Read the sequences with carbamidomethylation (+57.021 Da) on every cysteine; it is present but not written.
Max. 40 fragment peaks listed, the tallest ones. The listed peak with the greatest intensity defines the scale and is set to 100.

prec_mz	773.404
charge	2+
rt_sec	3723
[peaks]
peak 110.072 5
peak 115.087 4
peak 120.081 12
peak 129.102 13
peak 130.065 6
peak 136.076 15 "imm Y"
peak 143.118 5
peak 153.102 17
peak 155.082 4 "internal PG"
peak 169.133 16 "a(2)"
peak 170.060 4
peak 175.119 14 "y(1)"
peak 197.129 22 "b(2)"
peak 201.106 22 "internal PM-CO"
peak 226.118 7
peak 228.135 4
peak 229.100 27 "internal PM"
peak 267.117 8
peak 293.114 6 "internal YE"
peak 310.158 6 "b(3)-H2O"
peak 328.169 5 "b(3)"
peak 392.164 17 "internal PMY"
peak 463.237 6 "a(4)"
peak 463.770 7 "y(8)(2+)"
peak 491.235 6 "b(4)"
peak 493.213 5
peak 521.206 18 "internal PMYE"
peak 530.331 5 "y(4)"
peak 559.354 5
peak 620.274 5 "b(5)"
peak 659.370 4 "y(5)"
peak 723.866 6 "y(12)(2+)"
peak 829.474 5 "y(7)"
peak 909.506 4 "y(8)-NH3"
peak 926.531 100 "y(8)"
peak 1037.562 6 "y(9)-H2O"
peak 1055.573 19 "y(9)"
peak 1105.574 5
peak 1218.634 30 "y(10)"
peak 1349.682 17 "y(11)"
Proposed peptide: VPMYEPGLEELLR
Probability: 0.99
Other candidates: none
Formula: C70H112N16O21S
Monoisotopic mass: 1544.7909 Da
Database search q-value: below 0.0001
From protein: UDP-glucose 6-dehydrogenase (OGH68_13955, A0ABY6I934)
Residues: 46-58
Precursor neutral mass: 1544.793 Da
Residues the ladder does not order: G7-L8, E10-L12

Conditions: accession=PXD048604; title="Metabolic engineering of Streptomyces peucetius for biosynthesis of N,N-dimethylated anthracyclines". The material is from Streptomyces peucetius subsp. caesius. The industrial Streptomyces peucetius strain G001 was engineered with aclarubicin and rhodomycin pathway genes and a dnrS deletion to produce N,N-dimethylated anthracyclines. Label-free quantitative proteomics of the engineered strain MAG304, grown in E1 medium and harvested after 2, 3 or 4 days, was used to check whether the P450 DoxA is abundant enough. Digested with trypsin. How were the spectra acquired? On Q Exactive HF, using HCD.